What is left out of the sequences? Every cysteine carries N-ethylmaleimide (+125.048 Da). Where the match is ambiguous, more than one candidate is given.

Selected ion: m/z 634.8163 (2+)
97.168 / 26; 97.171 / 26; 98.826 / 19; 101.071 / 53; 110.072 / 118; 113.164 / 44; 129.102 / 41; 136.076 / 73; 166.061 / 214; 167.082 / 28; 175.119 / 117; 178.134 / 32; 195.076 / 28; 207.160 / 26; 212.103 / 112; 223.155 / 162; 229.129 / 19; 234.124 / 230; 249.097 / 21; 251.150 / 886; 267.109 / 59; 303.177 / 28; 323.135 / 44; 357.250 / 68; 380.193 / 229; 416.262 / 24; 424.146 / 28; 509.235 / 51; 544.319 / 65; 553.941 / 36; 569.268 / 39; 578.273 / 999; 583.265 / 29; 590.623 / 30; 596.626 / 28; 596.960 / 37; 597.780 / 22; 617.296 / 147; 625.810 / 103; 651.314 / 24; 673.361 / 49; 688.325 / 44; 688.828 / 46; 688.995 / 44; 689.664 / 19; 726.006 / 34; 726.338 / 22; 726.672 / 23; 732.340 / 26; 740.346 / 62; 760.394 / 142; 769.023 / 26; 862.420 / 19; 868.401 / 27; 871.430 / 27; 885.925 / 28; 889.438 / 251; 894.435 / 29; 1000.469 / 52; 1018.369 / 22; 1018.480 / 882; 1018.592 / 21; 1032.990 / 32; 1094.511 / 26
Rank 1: LHEESEQLQR
Match confidence: confident, 99%
Mods: none; Calculated monoisotopic mass: 1267.6157 Da; Precursor error: +1.9 ppm; Explained intensity: 69%; Bonds covered: 9 of 9; Species: Drosophila melanogaster; Residues whose order the peaks leave open: none
Identified fragments: 101.071 (Imm-Q), 110.072 (Imm-H), 175.119 (y1), 223.155 (a2), 249.097 (HE-H2O internal), 251.150 (b2), 267.109 (HE internal), 303.177 (y2), 380.193 (b3), 416.262 (y3), 509.235 (b4), 544.319 (y4), 569.268 (y9-H2O++), 578.273 (y9++), 625.810 (prec-H2O++), 673.361 (y5), 760.394 (y6), 871.430 (y7-H2O), 889.438 (y7), 1000.469 (y8-H2O), 1018.480 (y8), 1094.511 (b9)

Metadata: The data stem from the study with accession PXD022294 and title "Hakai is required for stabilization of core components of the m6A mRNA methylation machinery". Species of origin: Drosophila melanogaster. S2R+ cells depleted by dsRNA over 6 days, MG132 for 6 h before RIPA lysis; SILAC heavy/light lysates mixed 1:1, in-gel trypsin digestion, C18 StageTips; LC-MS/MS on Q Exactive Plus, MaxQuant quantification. Experimental condition: strain: S2R+; material: cells; genotype: control knockdown (lacZ dsRNA). Protease for the digest: trypsin. Note that the data were acquired on Q Exactive Plus with HCD fragmentation.